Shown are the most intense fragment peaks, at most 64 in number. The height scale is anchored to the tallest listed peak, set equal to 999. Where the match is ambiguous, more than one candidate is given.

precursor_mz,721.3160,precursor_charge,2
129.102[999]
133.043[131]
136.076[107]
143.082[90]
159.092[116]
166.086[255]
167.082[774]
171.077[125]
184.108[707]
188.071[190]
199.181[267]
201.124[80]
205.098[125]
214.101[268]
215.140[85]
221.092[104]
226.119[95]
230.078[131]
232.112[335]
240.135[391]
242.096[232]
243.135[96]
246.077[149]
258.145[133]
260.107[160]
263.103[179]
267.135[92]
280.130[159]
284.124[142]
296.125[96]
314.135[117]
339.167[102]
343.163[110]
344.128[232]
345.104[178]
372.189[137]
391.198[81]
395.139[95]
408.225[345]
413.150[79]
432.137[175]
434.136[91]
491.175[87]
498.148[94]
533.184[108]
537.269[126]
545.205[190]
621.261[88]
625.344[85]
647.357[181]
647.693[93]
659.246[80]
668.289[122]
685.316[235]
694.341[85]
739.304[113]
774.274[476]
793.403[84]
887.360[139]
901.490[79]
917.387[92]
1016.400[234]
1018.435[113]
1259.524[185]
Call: QMTSDNDLEKNF - 90%
PTMs: none
Molecular formula: C59H92N16O24S
Calculated mass: 1440.6191 Da
Precursor mass error: -1.2 ppm
Share of listed intensity explained: 34%
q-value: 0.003
Source protein: Nitrilase and fragile histidine triad fusion protein NitFhit (nft-1, O76463)
Position in protein: 21-32
Neutral mass: 1440.617 Da
Interpreted peaks: 166.09: y1, 232.11: a2, 242.10: b2-18, 260.11: b2, 263.10: y2-17, 280.13: y2, 343.16: internal-NDL, 344.13: b3-17, 345.10: internal-DND, 372.19: internal-EKN, 391.20: y3-17, 408.23: y3, 432.14: internal-SDND, 537.27: y4, 545.21: b5-18, 659.25: b6-18, 774.27: b7-18, 887.36: b8-18, 1016.40: b9-18, 1259.52: b11-17

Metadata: The biological source of the sample is Caenorhabditis elegans. Sample details: strain: syp-4::ha(ie29); gfp::cosa-1(meIs8); genotype: HA-tagged SYP-4, GFP-tagged COSA-1; material: meiotic nuclei from germline; time: young adult (48 hours after L1); medium: peptone-enriched nematode growth medium with E. coli OP50; treatment: bait: anti-HA antibody (SYP-4::HA); extract: anti-HA immunoprecipitation, in-gel digestion. The protease used was chymotrypsin.